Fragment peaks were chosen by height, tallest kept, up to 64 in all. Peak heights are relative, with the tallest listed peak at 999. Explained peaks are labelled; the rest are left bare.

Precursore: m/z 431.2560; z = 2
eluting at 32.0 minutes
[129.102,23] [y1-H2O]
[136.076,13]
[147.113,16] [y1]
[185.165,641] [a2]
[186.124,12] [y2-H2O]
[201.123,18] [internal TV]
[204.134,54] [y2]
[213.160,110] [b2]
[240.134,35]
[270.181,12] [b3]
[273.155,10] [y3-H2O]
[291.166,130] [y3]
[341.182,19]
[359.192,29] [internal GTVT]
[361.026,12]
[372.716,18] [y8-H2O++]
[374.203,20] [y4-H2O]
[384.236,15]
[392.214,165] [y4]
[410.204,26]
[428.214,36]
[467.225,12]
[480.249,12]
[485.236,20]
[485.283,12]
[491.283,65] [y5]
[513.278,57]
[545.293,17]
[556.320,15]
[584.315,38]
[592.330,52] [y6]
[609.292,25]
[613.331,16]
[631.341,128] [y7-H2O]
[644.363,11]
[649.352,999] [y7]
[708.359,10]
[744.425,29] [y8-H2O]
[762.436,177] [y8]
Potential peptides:
  VIGTVTSGK | secure, 99%
Mods: none
Molecular formula: C37H68N10O13
Matched intensity: 87%
Cleavages seen: 8 of 8
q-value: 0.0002
Protein's organism: Homo sapiens
Neutral mass: 860.497 Da
Stretches of unproven order: none
Likely also present: RVQEAVESM(+15.99)VK [z=3] - 384.236 [b3] | 480.249 [y4] | 513.278 [b4] | 584.315 [b5] | 609.292 [y5] | 708.359 [y6]

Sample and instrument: The material is from Homo sapiens. Experimental condition: extract: HLA-I bound peptides (immunoprecipitation). The spectra come from peptides that were not subjected to protease digestion. MS/MS on Orbitrap Fusion Lumos, fragmentation by HCD.